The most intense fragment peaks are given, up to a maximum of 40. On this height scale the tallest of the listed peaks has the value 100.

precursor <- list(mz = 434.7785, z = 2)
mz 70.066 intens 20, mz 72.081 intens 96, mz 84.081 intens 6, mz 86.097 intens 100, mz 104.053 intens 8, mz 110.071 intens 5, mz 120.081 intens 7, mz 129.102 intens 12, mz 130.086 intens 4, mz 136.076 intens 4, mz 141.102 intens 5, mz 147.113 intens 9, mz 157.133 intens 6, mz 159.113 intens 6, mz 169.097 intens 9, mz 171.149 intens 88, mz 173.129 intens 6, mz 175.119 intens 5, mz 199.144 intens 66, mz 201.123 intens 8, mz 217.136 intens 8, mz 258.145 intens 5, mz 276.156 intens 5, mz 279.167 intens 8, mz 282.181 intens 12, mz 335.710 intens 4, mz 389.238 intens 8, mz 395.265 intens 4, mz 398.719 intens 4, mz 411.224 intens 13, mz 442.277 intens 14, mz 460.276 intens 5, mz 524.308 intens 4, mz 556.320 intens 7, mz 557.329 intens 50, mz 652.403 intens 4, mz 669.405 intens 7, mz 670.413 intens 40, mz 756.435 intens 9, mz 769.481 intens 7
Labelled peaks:
mz,ion
147.113,y_1 +K
276.156,y_2 +E
389.238,y_3 +L
460.276,y_4 +A
557.329,y_5 +P
279.167,y_5²⁺
670.413,y_6 +L
335.710,y_6²⁺
769.481,y_7 +V
199.144,b_2 +VV
129.102,y_1-H2O
130.086,y_1-NH3
258.145,y_2-H2O
652.403,y_6-H2O
171.149,a_2
141.102,internal-PA-CO
169.097,internal-PA
282.181,internal-LPA
395.265,internal-LPAL
411.224,internal-PALE
70.066,imm(P)
72.081,imm(V)
84.081,imm(K-NH3)
86.097,imm(L/I)
Sequence: VVLPALEK [high]
Mods: none
Theoretical neutral mass: 867.5430 Da
Cleavages seen: 7 of 7
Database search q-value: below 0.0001
From protein: Phosphoglycerate kinase (pgk, A1B3B8)
Organism: Paracoccus denitrificans
Neutral mass: 867.542 Da

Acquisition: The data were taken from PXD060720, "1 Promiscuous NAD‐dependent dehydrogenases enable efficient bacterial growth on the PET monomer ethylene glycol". Organism: Paracoccus denitrificans SD1. Experimental condition: material: cells. Proteins were proteolysed with trypsin. For these measurements the instrument was Orbitrap Exploris 480 and fragmentation was done by HCD.